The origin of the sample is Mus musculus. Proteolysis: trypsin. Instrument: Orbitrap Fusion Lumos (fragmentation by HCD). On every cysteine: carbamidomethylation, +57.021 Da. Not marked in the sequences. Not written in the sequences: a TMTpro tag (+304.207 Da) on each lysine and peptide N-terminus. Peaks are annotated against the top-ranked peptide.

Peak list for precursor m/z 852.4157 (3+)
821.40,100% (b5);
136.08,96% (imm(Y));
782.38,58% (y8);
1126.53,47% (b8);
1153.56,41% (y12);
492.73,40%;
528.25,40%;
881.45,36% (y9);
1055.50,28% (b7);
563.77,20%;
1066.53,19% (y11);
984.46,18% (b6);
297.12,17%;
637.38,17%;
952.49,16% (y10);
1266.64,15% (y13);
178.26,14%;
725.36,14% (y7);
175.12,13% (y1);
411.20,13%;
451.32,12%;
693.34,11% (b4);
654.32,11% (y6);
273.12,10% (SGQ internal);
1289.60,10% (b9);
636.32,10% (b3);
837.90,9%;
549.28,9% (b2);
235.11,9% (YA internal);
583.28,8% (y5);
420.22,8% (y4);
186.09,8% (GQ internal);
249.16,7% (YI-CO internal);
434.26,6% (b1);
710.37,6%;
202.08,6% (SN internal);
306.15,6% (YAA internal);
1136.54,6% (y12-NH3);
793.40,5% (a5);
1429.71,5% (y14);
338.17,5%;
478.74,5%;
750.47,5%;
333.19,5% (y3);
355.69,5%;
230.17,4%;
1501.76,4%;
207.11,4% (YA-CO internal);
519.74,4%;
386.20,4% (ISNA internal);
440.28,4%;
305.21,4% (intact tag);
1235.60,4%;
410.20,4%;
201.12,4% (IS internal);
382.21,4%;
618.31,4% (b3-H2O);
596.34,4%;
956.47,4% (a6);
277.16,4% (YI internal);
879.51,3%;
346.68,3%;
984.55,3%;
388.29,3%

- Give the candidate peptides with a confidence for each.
  EDSGQYAAYISNAVGAAYSSAR - 99%

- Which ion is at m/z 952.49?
  mz=952.49; ion=y10; description=the last 10 residues (AVGAAYSSAR), charge 1+